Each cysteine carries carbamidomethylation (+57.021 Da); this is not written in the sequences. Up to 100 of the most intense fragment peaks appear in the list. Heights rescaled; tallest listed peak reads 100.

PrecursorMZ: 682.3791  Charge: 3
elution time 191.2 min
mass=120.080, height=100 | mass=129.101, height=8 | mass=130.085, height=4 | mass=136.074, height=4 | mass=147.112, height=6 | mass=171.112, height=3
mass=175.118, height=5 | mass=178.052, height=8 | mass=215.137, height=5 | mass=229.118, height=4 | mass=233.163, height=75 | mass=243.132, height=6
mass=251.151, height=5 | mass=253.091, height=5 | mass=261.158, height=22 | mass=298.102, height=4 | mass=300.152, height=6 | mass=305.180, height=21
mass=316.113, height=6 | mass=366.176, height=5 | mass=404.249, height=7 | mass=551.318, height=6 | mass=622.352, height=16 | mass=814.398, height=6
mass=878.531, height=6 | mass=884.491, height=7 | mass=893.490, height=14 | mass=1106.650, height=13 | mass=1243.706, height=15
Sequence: FLEGELIHDLLTIFVSAK 90%
Mods: none
Chemical formula: C97H153N21O27
Measured neutral mass: 2044.115 Da
Ions assigned: y1 147.11 | y3 305.18 | y4 404.25 | y5 551.32 | y8 878.53 | y10 1106.65 | y11 1243.71 | y11++ 622.35 | b2 261.16 | y1-H2O 129.10 | y1-NH3 130.09 | y16-NH3++ 884.49 | a2 233.16 | int LT 215.14 | int DL 229.12 | int LE 243.13 | int IH 251.15 | int HD 253.09 | int EGE-H2O 298.10 | int LEG 300.15 | int EGE 316.11 | int IHD 366.18 | imm. F 120.08

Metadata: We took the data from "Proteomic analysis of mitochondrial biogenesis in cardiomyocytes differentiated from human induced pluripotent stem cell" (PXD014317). The study's record names Homo sapiens and Mus musculus. Recorded for this sample: material: iPSC-derived cardiomyocytes; time: day 40 of differentiation; extract: mitochondria-enriched protein extract. For digestion, trypsin was used. The data come from Q Exactive.